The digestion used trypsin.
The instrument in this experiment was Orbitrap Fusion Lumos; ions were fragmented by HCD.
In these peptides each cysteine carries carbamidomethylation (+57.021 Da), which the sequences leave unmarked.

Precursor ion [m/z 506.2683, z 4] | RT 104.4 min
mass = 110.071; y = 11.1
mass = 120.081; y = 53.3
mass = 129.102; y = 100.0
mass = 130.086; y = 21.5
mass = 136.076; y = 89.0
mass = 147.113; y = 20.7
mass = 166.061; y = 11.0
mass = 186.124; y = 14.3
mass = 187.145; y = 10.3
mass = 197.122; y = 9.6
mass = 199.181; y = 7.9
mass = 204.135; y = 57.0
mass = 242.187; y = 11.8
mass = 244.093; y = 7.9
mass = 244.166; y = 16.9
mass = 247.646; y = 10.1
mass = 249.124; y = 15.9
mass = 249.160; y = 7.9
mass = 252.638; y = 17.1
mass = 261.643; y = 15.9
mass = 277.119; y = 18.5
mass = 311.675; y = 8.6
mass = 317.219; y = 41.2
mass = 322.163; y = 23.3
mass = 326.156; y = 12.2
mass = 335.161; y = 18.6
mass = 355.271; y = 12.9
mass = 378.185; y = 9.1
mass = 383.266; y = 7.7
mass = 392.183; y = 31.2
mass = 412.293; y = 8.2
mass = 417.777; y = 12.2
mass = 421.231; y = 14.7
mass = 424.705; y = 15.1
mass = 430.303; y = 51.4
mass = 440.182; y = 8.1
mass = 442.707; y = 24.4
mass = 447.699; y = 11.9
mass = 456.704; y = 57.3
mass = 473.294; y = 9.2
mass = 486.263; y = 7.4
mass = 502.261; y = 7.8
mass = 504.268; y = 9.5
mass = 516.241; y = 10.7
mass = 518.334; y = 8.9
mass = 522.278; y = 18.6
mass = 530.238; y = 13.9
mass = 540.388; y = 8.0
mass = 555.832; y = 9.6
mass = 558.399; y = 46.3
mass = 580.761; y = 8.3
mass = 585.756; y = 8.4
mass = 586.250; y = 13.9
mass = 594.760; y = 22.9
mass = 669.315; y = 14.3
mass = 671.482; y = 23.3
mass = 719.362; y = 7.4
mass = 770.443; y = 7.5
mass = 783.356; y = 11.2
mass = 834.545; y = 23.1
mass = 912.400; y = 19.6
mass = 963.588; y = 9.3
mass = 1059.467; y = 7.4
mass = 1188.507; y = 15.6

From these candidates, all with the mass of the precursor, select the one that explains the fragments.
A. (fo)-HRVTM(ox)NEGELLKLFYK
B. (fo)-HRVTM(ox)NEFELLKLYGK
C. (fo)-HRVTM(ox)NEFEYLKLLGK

Selected: C, (fo)-HRVTM(ox)NEFEYLKLLGK. The b and y ion matches total 13 for A, 21 for B and 25 for C.

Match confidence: high, 90%
Peaks accounted for: Imm-H (110.071), Imm-F (120.081), y1-H2O (129.102), y1-NH3 (130.086), Imm-Y (136.076), y1 (147.113), b1 (166.061), y2-H2O (186.124), y2 (204.135), int. LK (242.187), int. NE (244.093), int. EF-CO (249.124), b4-H2O²⁺ (252.638), b4²⁺ (261.643), int. EF (277.119), y3 (317.219), b2 (322.163), b5-H2O²⁺ (326.156), b5²⁺ (335.161), int. LKL (355.271), b6²⁺ (392.183), y4-H2O (412.293), y7²⁺ (417.777), b3 (421.231), y4 (430.303), int. FEY (440.182), b7-H2O²⁺ (447.699), b7²⁺ (456.704), y8-H2O²⁺ (473.294), b4-H2O (504.268), int. YLKL (518.334), b4 (522.278), b8²⁺ (530.238), y9²⁺ (555.832), y5 (558.399), b9-H2O²⁺ (585.756), b9-NH3²⁺ (586.250), b9²⁺ (594.760), b5 (669.315), y6 (671.482), b6-CH4SO (719.362), b6 (783.356), y7 (834.545), b7 (912.400), y8 (963.588), b8 (1059.467), b9 (1188.507)